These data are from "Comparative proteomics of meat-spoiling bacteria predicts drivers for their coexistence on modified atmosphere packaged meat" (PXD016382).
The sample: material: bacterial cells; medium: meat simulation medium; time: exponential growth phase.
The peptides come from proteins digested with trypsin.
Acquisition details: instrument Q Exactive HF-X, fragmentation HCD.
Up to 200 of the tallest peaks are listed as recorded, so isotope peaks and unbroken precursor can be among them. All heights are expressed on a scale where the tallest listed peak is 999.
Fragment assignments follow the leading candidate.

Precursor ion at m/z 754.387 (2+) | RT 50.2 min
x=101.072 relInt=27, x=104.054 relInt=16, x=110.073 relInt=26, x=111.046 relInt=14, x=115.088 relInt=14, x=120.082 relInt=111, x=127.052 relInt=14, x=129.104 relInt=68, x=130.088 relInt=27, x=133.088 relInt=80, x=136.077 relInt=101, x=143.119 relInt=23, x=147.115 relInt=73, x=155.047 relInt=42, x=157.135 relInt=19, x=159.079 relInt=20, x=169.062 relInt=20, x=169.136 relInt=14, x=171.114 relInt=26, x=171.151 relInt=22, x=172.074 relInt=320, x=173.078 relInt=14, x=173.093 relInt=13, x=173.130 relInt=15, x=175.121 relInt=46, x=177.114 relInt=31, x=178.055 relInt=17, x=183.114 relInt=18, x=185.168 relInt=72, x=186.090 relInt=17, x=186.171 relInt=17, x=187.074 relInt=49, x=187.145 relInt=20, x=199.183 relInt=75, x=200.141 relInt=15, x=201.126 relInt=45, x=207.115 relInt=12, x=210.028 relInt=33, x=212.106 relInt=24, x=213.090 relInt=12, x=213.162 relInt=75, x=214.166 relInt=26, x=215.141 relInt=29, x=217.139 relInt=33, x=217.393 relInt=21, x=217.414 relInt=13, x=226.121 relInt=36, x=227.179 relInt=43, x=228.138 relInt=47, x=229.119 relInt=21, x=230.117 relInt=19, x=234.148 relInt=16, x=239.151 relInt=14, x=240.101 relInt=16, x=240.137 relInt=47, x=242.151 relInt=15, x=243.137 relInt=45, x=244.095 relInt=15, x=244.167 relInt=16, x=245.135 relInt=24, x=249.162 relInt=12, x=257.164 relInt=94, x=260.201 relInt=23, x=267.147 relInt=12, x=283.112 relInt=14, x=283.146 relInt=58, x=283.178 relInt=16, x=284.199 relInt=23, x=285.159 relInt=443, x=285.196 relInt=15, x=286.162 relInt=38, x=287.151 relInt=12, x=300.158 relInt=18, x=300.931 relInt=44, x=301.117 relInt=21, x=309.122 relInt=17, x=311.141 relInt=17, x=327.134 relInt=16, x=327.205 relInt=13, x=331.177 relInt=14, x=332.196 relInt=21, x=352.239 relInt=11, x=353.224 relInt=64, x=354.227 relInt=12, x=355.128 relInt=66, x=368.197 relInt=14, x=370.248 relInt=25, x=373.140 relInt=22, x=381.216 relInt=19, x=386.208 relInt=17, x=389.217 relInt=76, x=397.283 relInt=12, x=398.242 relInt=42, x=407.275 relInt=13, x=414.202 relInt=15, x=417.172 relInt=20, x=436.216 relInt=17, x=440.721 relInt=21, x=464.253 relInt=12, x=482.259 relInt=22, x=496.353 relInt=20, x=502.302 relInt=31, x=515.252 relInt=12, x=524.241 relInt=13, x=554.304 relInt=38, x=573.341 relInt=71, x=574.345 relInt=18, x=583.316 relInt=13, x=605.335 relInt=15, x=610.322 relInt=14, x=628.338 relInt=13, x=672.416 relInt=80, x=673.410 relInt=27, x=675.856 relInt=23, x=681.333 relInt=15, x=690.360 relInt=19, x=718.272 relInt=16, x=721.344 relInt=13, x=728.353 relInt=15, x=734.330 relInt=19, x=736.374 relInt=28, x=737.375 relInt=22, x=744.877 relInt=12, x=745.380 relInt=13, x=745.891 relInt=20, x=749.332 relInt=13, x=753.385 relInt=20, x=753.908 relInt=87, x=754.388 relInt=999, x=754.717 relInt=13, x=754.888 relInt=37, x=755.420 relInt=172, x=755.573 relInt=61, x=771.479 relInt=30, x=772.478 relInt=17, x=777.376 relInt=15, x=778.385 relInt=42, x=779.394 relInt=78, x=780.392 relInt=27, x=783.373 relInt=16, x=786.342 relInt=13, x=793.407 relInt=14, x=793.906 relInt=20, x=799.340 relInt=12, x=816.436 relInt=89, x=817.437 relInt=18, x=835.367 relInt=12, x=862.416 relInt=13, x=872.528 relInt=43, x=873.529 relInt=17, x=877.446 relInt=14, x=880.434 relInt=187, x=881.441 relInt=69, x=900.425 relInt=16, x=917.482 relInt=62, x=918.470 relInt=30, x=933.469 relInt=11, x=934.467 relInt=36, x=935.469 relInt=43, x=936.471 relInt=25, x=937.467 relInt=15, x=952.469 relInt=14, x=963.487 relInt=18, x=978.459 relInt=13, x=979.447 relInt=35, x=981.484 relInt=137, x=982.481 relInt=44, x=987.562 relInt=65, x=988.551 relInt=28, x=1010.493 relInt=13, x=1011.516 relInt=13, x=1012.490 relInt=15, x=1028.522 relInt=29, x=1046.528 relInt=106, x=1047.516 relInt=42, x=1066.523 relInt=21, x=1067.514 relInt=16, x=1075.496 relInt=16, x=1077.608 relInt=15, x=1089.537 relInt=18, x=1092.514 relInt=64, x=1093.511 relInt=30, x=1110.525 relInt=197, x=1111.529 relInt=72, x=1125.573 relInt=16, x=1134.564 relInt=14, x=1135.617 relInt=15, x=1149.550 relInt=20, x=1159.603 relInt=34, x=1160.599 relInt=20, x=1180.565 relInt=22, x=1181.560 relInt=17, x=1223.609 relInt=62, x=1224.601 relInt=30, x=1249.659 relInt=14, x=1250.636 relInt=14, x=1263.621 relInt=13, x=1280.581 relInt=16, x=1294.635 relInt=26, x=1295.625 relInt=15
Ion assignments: {"754.388": "precursor 2+", "285.159": "b3", "172.074": "b2", "1110.525": "y9", "880.434": "y7", "981.484": "y8", "120.082": "F immonium", "1046.528": "y9-CH4SO", "257.164": "a3", "816.436": "y7-CH4SO", "147.115": "y1", "1111.529": "y9 isotope", "881.441": "y7 isotope", "129.104": "y1-H2O", "1092.514": "y9-H2O", "1223.609": "y10", "917.482": "y8-CH4SO", "982.481": "y8 isotope", "398.242": "b4", "155.047": "b2-NH3", "554.304": "y4", "286.162": "b3 isotope", "754.888": "precursor 2+ isotope", "1093.511": "y9-H2O isotope", "130.088": "y1-NH3", "370.248": "a4", "260.201": "y2", "440.721": "y7 2+", "381.216": "b4-NH3", "734.330": "internal PNDM(ox)FL", "817.437": "y7-CH4SO isotope", "327.134": "internal PND", "783.373": "y6", "104.054": "M immonium", "605.335": "y5-CH4SO", "610.322": "b6-H2O", "173.078": "b2 isotope", "745.380": "precursor-H2O 2+", "862.416": "y7-H2O", "628.338": "b6", "407.275": "y3", "267.147": "b3-H2O"}
Peptide call: GNLIETPNDM(ox)FLK, near certain, 99%
Molecular formula: C66H106N16O22S; Source protein: Aminoacyltransferase FemA (KII88_02760, A0AB35FYM6); Location: 120-132; Taxon: Leuconostoc gelidum; Stretches of unproven order: G1-N2, N8-D9